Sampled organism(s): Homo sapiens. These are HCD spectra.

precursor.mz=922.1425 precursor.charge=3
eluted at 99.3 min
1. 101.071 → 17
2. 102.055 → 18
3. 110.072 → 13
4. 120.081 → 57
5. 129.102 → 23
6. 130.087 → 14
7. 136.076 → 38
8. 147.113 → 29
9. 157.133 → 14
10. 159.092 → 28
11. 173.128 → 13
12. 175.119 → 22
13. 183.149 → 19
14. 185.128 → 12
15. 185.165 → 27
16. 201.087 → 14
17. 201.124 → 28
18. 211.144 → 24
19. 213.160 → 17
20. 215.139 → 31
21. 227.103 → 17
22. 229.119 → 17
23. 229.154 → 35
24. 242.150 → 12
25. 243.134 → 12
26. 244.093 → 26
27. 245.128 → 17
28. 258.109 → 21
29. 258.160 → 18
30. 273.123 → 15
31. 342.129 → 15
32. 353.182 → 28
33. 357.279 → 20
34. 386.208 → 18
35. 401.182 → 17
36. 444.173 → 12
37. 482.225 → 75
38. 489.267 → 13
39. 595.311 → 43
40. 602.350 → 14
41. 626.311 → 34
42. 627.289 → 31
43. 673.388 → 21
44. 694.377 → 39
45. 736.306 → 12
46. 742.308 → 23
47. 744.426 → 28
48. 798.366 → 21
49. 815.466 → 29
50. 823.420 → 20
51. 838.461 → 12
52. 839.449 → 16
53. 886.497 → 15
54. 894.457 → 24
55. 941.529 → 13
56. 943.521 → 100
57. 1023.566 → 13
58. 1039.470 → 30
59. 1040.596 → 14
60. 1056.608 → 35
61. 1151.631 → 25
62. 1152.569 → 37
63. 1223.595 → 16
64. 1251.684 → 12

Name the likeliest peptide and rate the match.
  WVDPEDPTVIAENELLGAAAAIEAAAK - 0.99

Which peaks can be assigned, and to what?
ion	m/z
y11	943.521
b10	1152.569
y12	1056.608
b9	1039.470
y1	147.113
y9	815.466
y2-17	201.124
imm. W	159.092
y8	744.426
y1-18	129.102
b6	742.308
y7	673.388
a2	258.160
imm. E	102.055
b3	401.182
b11	1223.595
y10	886.497
int DPE	342.129
y6	602.350
y1-17	130.087
y5	489.267
int LGA	242.150
int AENE	444.173